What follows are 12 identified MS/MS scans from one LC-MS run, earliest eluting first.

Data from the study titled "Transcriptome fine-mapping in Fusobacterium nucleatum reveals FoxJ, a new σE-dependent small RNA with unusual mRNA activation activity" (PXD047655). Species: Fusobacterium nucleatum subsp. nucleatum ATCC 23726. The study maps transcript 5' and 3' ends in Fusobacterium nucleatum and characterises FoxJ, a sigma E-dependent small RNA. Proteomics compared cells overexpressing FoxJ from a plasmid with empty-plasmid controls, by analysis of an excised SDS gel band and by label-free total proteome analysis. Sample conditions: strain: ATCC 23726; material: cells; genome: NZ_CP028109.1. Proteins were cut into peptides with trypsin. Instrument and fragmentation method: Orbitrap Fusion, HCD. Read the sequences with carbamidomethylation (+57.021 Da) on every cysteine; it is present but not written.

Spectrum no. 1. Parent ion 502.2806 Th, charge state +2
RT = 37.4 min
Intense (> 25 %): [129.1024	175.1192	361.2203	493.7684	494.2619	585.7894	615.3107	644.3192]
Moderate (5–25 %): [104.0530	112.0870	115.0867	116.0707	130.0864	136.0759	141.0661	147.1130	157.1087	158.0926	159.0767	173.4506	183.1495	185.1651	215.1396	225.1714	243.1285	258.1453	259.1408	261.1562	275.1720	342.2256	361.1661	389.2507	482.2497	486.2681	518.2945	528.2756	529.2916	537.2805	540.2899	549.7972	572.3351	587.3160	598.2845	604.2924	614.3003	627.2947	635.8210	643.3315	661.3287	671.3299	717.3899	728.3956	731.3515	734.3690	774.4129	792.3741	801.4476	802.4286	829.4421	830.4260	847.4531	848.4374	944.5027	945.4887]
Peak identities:
m/z 112.09: imm. R-NH3
m/z 157.11: y1-H2O
m/z 158.09: y1-NH3
m/z 175.12: y1
m/z 259.14: y2-NH3
m/z 389.25: y3
m/z 486.27: b4
m/z 493.77: prec-NH3^2
m/z 518.29: y4
m/z 587.32: a5
m/z 598.28: b5-NH3
m/z 615.31: b5
m/z 728.40: b6
m/z 734.37: y6
m/z 801.45: a7
m/z 829.44: b7
m/z 830.43: y7-NH3
m/z 847.45: y7
Candidate peptides:
1) RISEEITR, near certain, 99%
Likely co-fragmented peptide: RMLQDSVR (2+), giving y3 361.22, b4 529.29, b5 644.32, y6 717.39, b6 731.35

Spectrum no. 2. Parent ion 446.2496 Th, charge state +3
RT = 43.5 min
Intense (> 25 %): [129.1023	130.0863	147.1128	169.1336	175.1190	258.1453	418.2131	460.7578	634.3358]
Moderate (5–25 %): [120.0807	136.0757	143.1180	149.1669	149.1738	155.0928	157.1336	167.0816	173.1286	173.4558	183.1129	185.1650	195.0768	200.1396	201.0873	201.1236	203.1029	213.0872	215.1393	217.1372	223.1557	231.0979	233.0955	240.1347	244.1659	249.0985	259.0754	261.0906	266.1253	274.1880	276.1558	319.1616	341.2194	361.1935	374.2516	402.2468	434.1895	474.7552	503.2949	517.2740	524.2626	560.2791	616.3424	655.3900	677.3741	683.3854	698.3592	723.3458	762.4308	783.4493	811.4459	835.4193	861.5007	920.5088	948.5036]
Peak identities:
m/z 129.10: y1-H2O
m/z 130.09: y1-NH3
m/z 147.11: y1
m/z 249.10: b2-NH3
m/z 258.15: y2-H2O
m/z 266.13: b2
m/z 276.16: y2
m/z 341.22: NLI internal
m/z 361.19: b6^2
m/z 418.21: b7^2
m/z 474.76: b8^2
m/z 835.42: b7
m/z 920.51: a8
m/z 948.50: b8
Candidate peptides:
1) HQAIRDNLIEK, near certain, 99%
Likely co-fragmented peptide: IMETVKMEAKR (3+), giving y1 175.12, y3 374.25, y4 503.29, y5 634.34, y6 762.43, y7 861.50

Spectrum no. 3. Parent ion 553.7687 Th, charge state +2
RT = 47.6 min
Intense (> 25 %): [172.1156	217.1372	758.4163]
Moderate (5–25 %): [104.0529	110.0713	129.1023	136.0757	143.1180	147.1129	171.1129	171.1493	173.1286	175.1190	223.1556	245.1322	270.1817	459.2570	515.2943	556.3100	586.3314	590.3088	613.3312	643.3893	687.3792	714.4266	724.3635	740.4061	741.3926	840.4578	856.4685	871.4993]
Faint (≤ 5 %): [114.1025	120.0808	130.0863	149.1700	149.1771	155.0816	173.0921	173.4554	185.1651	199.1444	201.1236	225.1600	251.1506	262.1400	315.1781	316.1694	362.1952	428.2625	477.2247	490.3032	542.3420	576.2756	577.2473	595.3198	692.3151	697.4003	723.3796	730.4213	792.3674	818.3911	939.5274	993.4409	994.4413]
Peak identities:
m/z 104.05: imm. M
m/z 173.13: a2
m/z 175.12: y1
m/z 201.12: b2
m/z 477.22: y4
m/z 590.31: y5
m/z 792.37: y7
m/z 993.44: y9
m/z 994.44: y9 isotope
Candidate peptides:
1) ISNSDLGMNR, very likely, 90%

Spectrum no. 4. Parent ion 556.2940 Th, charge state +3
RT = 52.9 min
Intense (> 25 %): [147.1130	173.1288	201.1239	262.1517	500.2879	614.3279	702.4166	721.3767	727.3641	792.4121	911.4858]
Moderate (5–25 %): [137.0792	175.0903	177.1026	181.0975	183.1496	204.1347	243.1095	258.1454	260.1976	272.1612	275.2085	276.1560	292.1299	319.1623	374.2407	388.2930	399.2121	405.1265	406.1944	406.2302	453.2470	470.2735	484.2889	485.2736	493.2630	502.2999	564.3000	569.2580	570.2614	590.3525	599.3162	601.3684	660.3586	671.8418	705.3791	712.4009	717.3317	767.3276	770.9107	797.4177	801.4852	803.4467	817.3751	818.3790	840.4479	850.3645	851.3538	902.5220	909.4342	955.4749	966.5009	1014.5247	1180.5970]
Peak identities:
m/z 147.11: y1
m/z 275.21: y2
m/z 388.29: y3
m/z 453.25: b4-NH3
m/z 470.27: b4
m/z 590.35: y5
m/z 599.32: b5
m/z 705.38: y6
m/z 712.40: b6
m/z 792.41: y7
m/z 955.47: y8
Candidate peptides:
1) NNKIELYSDSDIKK, near certain, 99%
Likely co-fragmented peptide: MAGQHGNATVTVQNLK (3+), giving y2 260.20, y3 374.24, y4 502.30, y5 601.37, y6 702.42, b8 767.33, y7 801.49

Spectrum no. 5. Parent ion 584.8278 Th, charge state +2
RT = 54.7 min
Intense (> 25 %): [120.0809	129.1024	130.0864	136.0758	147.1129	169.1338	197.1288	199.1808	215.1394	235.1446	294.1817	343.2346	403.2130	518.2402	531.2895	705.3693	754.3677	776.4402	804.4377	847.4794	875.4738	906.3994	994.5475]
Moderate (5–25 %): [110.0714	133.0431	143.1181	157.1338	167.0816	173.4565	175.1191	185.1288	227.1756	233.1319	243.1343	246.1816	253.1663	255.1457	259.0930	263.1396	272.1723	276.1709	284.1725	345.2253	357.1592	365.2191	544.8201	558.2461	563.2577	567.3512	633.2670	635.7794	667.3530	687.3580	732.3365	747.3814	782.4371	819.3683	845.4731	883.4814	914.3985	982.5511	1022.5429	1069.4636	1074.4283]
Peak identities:
m/z 120.08: imm. F
m/z 129.10: y1-H2O
m/z 130.09: y1-NH3
m/z 136.08: imm. Y
m/z 147.11: y1
m/z 253.17: b2-NH3
m/z 276.17: y2-H2O
m/z 294.18: y2
m/z 365.22: y3
m/z 687.36: b6-H2O
m/z 705.37: b6
m/z 776.44: a7
m/z 804.44: b7
m/z 847.48: a8
m/z 875.47: b8
m/z 994.55: a9
m/z 1022.54: b9
Candidate peptides:
1) IRNYGTVAFK, very likely, 90%

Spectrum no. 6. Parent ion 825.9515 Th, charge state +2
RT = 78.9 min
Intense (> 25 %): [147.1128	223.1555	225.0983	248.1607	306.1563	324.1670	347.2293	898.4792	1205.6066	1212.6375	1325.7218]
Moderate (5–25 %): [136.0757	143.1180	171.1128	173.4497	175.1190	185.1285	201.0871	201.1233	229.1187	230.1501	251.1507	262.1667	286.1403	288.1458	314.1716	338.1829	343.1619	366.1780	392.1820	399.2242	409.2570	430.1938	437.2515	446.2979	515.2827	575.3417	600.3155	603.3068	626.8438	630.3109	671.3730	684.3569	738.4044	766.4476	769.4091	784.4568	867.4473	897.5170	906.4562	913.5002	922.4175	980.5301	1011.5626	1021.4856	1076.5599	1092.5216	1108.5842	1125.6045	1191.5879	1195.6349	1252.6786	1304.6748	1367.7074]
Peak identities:
m/z 136.08: imm. Y
m/z 143.12: a2
m/z 147.11: y1
m/z 171.11: b2
m/z 201.12: VT internal
m/z 229.12: ID internal
m/z 230.15: y2-H2O
m/z 248.16: y2
m/z 286.14: GID internal
m/z 343.16: GIDG internal
m/z 347.23: y3
m/z 392.18: YEV internal
m/z 399.22: b4
m/z 446.30: y4
m/z 575.34: y5
m/z 603.31: b11^2
m/z 626.84: y11^2
m/z 671.37: b7
m/z 684.36: y12^2
m/z 738.40: y6
m/z 766.45: b8-H2O
m/z 769.41: y14^2
m/z 784.46: b8
m/z 867.45: y7
m/z 913.50: b9
m/z 980.53: y8
m/z 1076.56: b10
m/z 1205.61: b11
m/z 1252.68: y11
m/z 1304.67: b12
m/z 1367.71: y12
Candidate peptides:
1) IGIDGSKLEYEVVTK, near certain, 99%
Likely co-fragmented peptide: VSHISNIANIYYVR (2+), giving y1 175.12, b3 324.17, b4 437.25, y4 600.32, y7 898.48, y8 1011.56, y9 1125.60, b11 1212.64, y11 1325.72

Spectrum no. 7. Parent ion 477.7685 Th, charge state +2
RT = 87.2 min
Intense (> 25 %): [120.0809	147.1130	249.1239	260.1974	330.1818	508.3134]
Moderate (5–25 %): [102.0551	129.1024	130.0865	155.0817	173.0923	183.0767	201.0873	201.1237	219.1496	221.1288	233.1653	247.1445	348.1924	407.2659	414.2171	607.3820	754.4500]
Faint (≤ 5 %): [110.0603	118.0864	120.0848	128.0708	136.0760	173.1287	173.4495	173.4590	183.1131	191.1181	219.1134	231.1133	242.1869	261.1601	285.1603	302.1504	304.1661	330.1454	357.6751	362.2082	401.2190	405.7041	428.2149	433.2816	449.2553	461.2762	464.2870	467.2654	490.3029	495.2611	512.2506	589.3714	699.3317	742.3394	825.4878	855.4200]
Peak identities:
m/z 102.06: a1
m/z 120.08: imm. F
m/z 129.10: y1-H2O
m/z 130.09: y1-NH3
m/z 147.11: y1
m/z 173.09: a2
m/z 173.13: VT-CO internal
m/z 183.08: b2-H2O
m/z 183.11: VT-H2O internal
m/z 191.12: AF-CO internal
m/z 201.09: b2
m/z 201.12: VT internal
m/z 219.11: AF internal
m/z 219.15: FV-CO internal
m/z 221.13: TF-CO internal
m/z 231.11: TF-H2O internal
m/z 233.17: FI-CO internal
m/z 242.19: y2-H2O
m/z 247.14: FV internal
m/z 249.12: TF internal
m/z 260.20: y2
m/z 261.16: FI internal
m/z 330.15: b3-H2O
m/z 330.18: FVT-H2O internal
m/z 348.19: FVT internal
m/z 362.21: TFI internal
m/z 407.27: y3
m/z 461.28: VTFI internal
m/z 490.30: y4-H2O
m/z 495.26: FVTF internal
m/z 508.31: y4
m/z 589.37: y5-H2O
m/z 607.38: y5
m/z 754.45: y6
m/z 825.49: y7
Candidate peptides:
1) EAFVTFIK, near certain, 99%

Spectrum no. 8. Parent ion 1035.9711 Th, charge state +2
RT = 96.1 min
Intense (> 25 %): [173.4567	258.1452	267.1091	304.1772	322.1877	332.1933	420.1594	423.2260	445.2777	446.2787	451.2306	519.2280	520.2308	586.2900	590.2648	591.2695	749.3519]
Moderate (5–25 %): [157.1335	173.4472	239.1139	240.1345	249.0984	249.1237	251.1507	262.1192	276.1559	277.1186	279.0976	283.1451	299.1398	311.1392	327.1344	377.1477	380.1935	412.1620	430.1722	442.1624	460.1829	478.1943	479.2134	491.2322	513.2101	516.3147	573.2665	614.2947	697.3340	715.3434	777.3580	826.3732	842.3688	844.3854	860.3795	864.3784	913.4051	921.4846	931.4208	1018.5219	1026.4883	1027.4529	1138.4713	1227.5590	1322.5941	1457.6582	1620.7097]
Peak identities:
m/z 157.13: a2
m/z 239.11: HE-CO internal
m/z 249.10: HE-H2O internal
m/z 249.12: FE-CO internal
m/z 251.15: IH internal
m/z 258.15: y2-H2O
m/z 267.11: HE internal
m/z 276.16: y2
m/z 277.12: FE internal
m/z 279.10: YD internal
m/z 283.15: YF-CO internal
m/z 299.14: YY-CO internal
m/z 304.18: b3-H2O
m/z 311.14: YF internal
m/z 322.19: b3
m/z 327.13: YY internal
m/z 380.19: IHE internal
m/z 412.16: HEY-H2O internal
m/z 423.23: y3
m/z 430.17: HEY internal
m/z 442.16: YDY internal
m/z 451.23: b4
m/z 479.21: SLYD internal
m/z 586.29: y4
m/z 614.29: b5
m/z 697.33: b6-H2O
m/z 715.34: b6
m/z 749.35: y5
m/z 826.37: b7-H2O
m/z 844.39: b7
m/z 864.38: y6
m/z 913.41: b8-H2O
m/z 931.42: b8
m/z 1026.49: b9-H2O
m/z 1227.56: y9
m/z 1322.59: b11
m/z 1457.66: y11
m/z 1620.71: y12
Candidate peptides:
1) AIHEYTESLYDYYFEK, near certain, 99%

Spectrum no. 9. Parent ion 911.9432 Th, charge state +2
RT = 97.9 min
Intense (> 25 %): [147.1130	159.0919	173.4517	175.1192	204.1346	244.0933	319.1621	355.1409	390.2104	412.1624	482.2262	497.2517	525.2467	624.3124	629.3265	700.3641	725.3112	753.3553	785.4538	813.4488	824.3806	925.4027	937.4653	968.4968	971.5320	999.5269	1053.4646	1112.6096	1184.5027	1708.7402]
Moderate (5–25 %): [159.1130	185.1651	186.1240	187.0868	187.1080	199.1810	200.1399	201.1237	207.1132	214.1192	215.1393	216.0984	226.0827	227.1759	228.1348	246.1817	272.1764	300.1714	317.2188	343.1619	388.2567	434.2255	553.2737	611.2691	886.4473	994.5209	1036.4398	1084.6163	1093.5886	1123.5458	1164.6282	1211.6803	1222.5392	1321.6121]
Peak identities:
m/z 147.11: y1
m/z 200.14: y2-H2O
m/z 201.12: y2-NH3
m/z 434.23: y4
m/z 994.52: y9
m/z 1093.59: y10
m/z 1164.63: y11
Candidate peptides:
1) ESANEQAVSNFLVDTAK, very likely, 90%

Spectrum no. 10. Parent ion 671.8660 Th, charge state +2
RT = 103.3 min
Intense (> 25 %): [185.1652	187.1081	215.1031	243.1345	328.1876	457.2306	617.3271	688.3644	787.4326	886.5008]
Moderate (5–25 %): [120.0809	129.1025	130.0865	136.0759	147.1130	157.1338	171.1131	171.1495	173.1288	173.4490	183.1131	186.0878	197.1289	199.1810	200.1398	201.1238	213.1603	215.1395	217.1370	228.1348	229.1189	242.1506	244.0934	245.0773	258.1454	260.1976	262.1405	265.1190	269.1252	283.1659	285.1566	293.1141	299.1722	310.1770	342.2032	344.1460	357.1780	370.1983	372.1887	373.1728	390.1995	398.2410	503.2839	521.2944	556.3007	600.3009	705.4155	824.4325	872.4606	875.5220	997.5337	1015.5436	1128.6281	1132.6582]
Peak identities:
m/z 129.10: y1-H2O
m/z 130.09: y1-NH3
m/z 147.11: y1
m/z 171.11: VA internal
m/z 185.17: VL-CO internal
m/z 186.09: AN internal
m/z 187.11: a2
m/z 200.14: NL-CO internal
m/z 201.12: EV-CO internal
m/z 213.16: VL internal
m/z 215.10: b2
m/z 215.14: LE-CO internal
m/z 228.13: NL internal
m/z 229.12: EV internal
m/z 242.15: LQ internal
m/z 243.13: LE internal
m/z 244.09: QD internal
m/z 262.14: y2
m/z 285.16: VAN internal
m/z 299.17: ANL internal
m/z 310.18: b3-H2O
m/z 328.19: b3
m/z 342.20: VLE internal
m/z 357.18: LQD internal
m/z 372.19: y3-H2O
m/z 373.17: y3-NH3
m/z 390.20: y3
m/z 398.24: VANL internal
m/z 457.23: b4
m/z 503.28: y4
m/z 556.30: b5
m/z 600.30: y5-NH3
m/z 617.33: y5
m/z 688.36: y6
m/z 787.43: y7
m/z 886.50: y8
m/z 997.53: y9-H2O
m/z 1015.54: y9
m/z 1128.63: y10
Candidate peptides:
1) DVLEVVANLQDK, near certain, 99%

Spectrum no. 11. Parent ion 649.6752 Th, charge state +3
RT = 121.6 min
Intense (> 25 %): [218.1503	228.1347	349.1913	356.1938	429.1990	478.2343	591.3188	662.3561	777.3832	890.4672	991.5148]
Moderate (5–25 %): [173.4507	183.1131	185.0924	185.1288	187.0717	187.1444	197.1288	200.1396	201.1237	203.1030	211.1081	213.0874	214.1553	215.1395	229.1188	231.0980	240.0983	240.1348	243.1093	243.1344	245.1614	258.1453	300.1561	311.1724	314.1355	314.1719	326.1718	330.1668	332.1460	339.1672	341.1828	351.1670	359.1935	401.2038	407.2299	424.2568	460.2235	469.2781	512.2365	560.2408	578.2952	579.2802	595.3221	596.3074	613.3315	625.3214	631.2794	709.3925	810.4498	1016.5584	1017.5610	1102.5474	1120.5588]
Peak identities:
m/z 185.13: AI internal
m/z 187.07: DA internal
m/z 187.14: LT-CO internal
m/z 197.13: LT-H2O internal
m/z 200.14: a2
m/z 201.12: y2-NH3
m/z 203.10: TE-CO internal
m/z 211.11: b2-NH3
m/z 213.09: TE-H2O internal
m/z 215.14: LT internal
m/z 218.15: y2
m/z 228.13: b2
m/z 229.12: LD internal
m/z 231.10: TE internal
m/z 240.13: IGS-H2O internal
m/z 243.11: NQ internal
m/z 243.13: IE internal
m/z 258.15: IGS internal
m/z 300.16: LDA internal
m/z 314.14: TET-H2O internal
m/z 314.17: AIE internal
m/z 330.17: TLD internal
m/z 332.15: TET internal
m/z 339.17: b3-NH3
m/z 349.19: y3
m/z 356.19: b3
m/z 359.19: GSLT internal
m/z 401.20: TLDA internal
m/z 429.20: DAIE internal
m/z 460.22: y4-H2O
m/z 469.28: b4
m/z 478.23: y4
m/z 591.32: y5
m/z 595.32: b6-H2O
m/z 596.31: b6-NH3
m/z 613.33: b6
m/z 662.36: y6
m/z 709.39: b7-NH3
m/z 777.38: y7
m/z 890.47: y8
m/z 991.51: y9
m/z 1102.55: y10-H2O
m/z 1120.56: y10
Candidate peptides:
1) LNQIGSLTETLDAIEMAK, near certain, 99%

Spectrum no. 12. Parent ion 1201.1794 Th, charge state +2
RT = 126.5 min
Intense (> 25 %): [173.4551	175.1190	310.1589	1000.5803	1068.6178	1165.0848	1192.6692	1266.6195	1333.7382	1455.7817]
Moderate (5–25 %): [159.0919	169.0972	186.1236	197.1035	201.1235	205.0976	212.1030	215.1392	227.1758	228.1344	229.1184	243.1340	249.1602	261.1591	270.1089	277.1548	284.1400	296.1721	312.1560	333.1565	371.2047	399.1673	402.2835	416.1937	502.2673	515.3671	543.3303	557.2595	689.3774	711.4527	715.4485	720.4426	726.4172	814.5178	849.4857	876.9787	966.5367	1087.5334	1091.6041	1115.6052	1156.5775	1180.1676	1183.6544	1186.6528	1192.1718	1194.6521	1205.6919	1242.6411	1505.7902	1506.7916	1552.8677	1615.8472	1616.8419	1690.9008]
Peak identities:
m/z 175.12: y1
m/z 197.10: b2-NH3
m/z 296.17: b3-NH3
m/z 711.45: b7
m/z 720.44: y6
m/z 849.49: y7
m/z 876.98: b17^2
m/z 1068.62: b11
m/z 1091.60: y9
m/z 1192.17: prec-H2O^2
m/z 1192.67: prec-NH3^2
m/z 1333.74: y11
m/z 1505.79: y13
m/z 1506.79: y13 isotope
m/z 1552.87: b15
m/z 1616.84: y14-NH3
m/z 1690.90: y15
Candidate peptides:
1) GRVVSLVGKGDEIIEEALFLTR, very likely, 90%